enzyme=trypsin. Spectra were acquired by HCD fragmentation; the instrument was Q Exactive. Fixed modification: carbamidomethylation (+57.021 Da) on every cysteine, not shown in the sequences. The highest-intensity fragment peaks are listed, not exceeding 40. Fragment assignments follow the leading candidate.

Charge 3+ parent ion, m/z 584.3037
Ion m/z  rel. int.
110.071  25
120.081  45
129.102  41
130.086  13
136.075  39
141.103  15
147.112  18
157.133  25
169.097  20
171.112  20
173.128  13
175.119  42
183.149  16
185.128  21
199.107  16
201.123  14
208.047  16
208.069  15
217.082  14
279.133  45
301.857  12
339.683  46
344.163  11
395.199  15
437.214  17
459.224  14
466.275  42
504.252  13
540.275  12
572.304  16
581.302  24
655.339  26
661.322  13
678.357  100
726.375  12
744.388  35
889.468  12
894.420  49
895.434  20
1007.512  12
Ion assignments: 175.119 y1 +R, 466.275 y3 +KY, 581.302 y4 +D, 678.357 y5 +P, 339.683 y5 2+, 894.420 y7 +SE, 1007.512 y8 +L, 504.252 y8 2+, 459.224 b4, 572.304 b5 +L, 744.388 b7 +TA, 661.322 y5-NH3, 395.199 y6-H2O 2+, 655.339 b6-H2O, 726.375 b7-H2O, 157.133 int AL-CO, 171.112 int PT-CO, 173.128 int LS-CO, 185.128 int AL, 199.107 int PT, 201.123 int LS, 217.082 int SE, 136.075 Imm-Y
Peptide candidates:
* PPTYLTALSEPDKYR (prob. 98%)
Calculated mass: 1749.8938 Da | Precursor error: -2.6 ppm | Cleavages seen: 8 of 14 | Order not fixed by the main ion series: P1-Y4, T6-A7, S9-E10, K13-Y14